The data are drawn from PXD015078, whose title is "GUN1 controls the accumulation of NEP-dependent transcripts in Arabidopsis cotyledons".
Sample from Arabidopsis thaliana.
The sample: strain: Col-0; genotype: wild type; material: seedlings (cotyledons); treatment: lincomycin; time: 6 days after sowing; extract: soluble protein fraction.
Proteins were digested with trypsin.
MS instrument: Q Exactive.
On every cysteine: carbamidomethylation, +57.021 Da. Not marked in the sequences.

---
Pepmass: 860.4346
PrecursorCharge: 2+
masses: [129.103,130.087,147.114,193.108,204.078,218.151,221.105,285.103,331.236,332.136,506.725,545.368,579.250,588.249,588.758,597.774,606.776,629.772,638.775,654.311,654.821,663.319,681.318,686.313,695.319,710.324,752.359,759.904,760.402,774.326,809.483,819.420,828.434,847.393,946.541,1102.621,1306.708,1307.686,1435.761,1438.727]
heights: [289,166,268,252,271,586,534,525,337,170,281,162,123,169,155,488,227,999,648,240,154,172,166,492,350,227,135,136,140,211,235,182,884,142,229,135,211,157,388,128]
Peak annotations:
b11-H2O++	629.772
p-CH4SO++	828.434
b11++	638.775
y2	218.151
b2-CH4SO	221.105
b2	285.103
b12-H2O++	686.313
y13	1435.761
b12++	695.319
y3	331.236
y1-H2O	129.103
b9++	506.725
y1	147.114
y7	809.483
y8	946.541
b7-CH4SO	710.324
y12	1306.708
b7	774.326
b10++	588.249
y1-NH3	130.087
y5	545.368
b8-CH4SO	847.393
y10	1102.621
b10-H2O++	579.250
Ranking:
* HM(+15.99)EGFGVHTYTLIAK (prob. 0.99)
Modified residues: oxidation on M2
Chemical formula: C78H118N20O22S
Calculated mass: 1718.8450 Da
Matched intensity: 73%